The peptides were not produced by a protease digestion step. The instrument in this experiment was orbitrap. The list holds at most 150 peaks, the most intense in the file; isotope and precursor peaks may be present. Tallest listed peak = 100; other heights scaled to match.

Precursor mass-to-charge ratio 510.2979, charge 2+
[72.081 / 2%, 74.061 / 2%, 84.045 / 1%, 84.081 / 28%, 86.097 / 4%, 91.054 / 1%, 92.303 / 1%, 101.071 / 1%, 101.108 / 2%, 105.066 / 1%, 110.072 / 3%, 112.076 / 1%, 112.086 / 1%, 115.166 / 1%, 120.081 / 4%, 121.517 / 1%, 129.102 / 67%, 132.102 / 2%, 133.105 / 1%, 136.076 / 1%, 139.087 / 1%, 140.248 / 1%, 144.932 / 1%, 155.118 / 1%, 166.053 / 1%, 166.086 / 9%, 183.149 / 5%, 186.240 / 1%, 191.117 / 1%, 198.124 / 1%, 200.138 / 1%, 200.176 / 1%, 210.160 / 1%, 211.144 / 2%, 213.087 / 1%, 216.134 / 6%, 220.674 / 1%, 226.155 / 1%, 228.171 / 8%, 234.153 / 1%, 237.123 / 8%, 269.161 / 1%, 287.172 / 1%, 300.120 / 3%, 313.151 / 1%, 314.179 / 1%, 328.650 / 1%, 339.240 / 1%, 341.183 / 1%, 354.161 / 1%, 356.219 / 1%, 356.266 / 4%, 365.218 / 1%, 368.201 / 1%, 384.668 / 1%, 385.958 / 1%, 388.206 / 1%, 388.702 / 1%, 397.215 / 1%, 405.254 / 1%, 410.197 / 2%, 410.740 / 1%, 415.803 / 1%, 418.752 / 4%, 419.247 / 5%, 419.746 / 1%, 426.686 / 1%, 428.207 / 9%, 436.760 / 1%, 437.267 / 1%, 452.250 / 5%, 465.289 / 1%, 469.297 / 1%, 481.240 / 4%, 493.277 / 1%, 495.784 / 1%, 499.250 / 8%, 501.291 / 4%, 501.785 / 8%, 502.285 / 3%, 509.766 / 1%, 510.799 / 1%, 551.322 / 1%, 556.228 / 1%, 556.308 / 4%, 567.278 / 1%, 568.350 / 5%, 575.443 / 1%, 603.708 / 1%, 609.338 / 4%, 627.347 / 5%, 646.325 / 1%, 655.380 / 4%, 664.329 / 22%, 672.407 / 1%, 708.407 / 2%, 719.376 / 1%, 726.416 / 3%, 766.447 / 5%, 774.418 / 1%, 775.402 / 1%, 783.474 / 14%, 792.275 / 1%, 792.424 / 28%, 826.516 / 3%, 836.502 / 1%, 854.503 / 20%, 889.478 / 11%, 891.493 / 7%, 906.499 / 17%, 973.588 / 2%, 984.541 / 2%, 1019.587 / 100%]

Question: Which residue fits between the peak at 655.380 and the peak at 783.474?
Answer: Gap 128.094: lysine (K), residue mass 128.095.

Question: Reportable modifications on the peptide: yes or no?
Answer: No modification to report.

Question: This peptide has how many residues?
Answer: A total of 9 residues.

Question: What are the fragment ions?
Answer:
166.086,y_1
237.123,y_2
365.218,y_3
452.250,y_4
567.278,y_5
664.329,y_6
792.424,y_7
891.493,y_8
228.171,b_2
356.266,b_3
568.350,b_5
655.380,b_6
783.474,b_7
854.503,b_8
646.325,y_6-H2O
774.418,y_7-H2O
775.402,y_7-NH3
388.206,y_7-NH3++
210.160,b_2-H2O
211.144,b_2-NH3
339.240,b_3-NH3
551.322,b_5-NH3
766.447,b_7-NH3
836.502,b_8-H2O
418.752,b_8-H2O++
419.247,b_8-NH3++
101.108,a_1
200.176,a_2
826.516,a_8
501.291,p-H2O++
501.785,p-NH3++
1019.587,p
269.161,internal SKA-H2O
287.172,internal SKA
300.120,internal PDS
341.183,internal KPD
499.250,internal PDSKA
72.081,Imm-V
84.081,Imm-K-NH3
120.081,Imm-F
419.746,b_8-NH3++ isotope
502.285,p-NH3++ isotope

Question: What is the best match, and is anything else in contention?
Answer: KVKPDSKAF - confident

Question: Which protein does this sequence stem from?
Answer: Cyclin-dependent kinase 8 (CDK8, P49336), residues 301 to 309.

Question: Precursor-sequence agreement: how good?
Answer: Using the theoretical m/z of 510.2978, one obtains an error of +0.1 ppm.